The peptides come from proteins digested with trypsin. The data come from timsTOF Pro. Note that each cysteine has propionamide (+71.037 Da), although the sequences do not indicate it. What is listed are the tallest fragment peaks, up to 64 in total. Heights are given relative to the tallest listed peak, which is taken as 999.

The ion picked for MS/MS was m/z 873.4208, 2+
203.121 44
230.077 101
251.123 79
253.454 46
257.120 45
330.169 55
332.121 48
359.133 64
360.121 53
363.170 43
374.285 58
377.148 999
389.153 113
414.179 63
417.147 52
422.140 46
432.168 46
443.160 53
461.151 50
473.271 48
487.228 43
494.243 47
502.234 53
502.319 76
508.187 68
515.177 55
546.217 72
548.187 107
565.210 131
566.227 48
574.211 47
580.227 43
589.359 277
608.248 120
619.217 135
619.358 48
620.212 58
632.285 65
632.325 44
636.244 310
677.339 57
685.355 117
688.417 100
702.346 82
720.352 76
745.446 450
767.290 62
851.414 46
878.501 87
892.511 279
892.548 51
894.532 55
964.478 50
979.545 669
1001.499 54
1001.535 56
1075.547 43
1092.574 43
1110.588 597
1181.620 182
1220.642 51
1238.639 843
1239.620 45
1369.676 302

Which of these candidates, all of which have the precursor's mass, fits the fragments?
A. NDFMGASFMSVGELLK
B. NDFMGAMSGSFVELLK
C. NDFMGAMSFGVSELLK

Choice C, NDFMGAMSFGVSELLK.

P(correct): 99%
Annotated peaks: y4 (502.319), y5 (589.359), y6 (688.417), y7 (745.446), y8 (892.511), y9 (979.545), y10 (1110.588), y11 (1181.620), y12 (1238.639), y13 (1369.676), y13^2 (685.355), b2 (230.077), b3 (377.148), b4 (508.187), b5 (565.210), b6 (636.244), b7 (767.290), y10-H2O (1092.574), y12-H2O (1220.642), b3-H2O (359.133), b3-NH3 (360.121), b5-NH3 (548.187), b6-NH3 (619.217), a6 (608.248)